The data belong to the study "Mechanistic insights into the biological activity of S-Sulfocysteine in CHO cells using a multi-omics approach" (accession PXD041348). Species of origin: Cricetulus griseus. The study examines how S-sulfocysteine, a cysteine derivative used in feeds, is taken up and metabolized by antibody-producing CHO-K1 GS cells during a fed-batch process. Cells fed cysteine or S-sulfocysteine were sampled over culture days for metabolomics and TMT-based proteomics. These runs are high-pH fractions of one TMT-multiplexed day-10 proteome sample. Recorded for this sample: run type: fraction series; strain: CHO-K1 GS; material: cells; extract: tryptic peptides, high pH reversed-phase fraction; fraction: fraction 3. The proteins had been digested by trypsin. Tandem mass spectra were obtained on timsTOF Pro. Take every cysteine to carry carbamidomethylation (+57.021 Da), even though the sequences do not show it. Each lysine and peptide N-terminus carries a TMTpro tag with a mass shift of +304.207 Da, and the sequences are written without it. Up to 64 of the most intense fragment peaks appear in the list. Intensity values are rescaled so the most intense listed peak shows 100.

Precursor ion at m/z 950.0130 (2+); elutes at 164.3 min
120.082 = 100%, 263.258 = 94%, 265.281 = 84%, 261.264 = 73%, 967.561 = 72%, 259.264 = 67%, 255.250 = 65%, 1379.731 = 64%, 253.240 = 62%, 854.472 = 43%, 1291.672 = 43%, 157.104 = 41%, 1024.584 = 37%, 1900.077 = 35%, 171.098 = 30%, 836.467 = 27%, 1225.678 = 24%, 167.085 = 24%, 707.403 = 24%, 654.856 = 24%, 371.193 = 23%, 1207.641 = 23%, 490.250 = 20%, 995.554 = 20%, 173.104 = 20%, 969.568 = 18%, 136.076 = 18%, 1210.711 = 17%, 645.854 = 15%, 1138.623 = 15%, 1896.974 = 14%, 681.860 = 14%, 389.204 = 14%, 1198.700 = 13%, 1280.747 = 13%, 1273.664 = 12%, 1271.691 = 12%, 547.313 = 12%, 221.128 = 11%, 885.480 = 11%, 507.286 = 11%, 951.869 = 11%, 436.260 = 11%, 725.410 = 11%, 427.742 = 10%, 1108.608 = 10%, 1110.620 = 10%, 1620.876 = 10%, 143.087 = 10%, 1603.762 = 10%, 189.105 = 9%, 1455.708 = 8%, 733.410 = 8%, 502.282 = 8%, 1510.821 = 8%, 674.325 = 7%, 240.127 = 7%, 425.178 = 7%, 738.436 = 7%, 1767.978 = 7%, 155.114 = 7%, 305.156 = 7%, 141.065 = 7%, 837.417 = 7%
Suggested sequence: MAVTFIGNSTAIQEL
Probability: 99%
Modified residues: only the fixed ones | Elemental formula: C78[13C]7H140N18[15N]2O26S | Cleavages seen: 10 of 14 | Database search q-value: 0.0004 | Precursor neutral mass: 1898.011 Da | Stretches of unproven order: V3-T4, T10-A11, Q13-L15
Fragment assignments: {"120.082": "imm(F)", "371.193": "y3-H2O", "389.204": "y3", "436.260": "b1", "502.282": "y4", "507.286": "b2", "707.403": "b4", "836.467": "b5-H2O", "854.472": "b5", "967.561": "b6", "1024.584": "b7", "1138.623": "b8", "1207.641": "b9-H2O", "1225.678": "b9", "1379.731": "b11-H2O", "1510.821": "b12", "1620.876": "b13-H2O"}